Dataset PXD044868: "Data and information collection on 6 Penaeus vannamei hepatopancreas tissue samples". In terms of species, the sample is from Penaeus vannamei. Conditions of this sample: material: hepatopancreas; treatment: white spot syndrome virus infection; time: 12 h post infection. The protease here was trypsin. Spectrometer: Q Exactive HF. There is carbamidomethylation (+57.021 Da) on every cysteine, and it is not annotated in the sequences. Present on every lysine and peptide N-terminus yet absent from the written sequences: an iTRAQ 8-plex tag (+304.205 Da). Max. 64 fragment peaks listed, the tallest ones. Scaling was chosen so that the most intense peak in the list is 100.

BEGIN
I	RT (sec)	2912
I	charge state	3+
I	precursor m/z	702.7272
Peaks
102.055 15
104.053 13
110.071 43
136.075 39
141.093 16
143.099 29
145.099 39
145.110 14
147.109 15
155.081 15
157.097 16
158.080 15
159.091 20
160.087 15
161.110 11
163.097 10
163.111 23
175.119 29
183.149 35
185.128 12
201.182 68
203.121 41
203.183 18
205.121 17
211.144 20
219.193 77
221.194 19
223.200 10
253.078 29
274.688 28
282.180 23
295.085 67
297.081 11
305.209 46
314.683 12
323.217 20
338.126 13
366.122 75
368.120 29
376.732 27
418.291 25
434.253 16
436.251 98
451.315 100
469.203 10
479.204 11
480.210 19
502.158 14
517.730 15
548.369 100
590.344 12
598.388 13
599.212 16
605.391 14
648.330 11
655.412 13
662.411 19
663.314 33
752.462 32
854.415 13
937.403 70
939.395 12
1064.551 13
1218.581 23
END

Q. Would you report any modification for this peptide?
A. No modifications to list.

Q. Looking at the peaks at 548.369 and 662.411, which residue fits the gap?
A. Measured gap 114.042 versus residue mass 114.043: a match to asparagine (N).

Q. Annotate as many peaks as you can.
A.
imm. E 102.06
imm. M 104.05
y2 2+ 274.69
int. PLA 282.18
whole tag 305.21
b1 436.25
y1 451.32
int. PDCE 502.16
y2 548.37
int. PDCEP 599.21
b3 648.33
y3 662.41
b5 937.40
b8 1218.58

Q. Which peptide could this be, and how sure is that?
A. MPDCEPLAILNPK
Estimated probability: 99%

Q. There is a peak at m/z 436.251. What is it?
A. The ion b1 gives the peak at m/z 436.251; it corresponds to the first residue (M), charge 1+.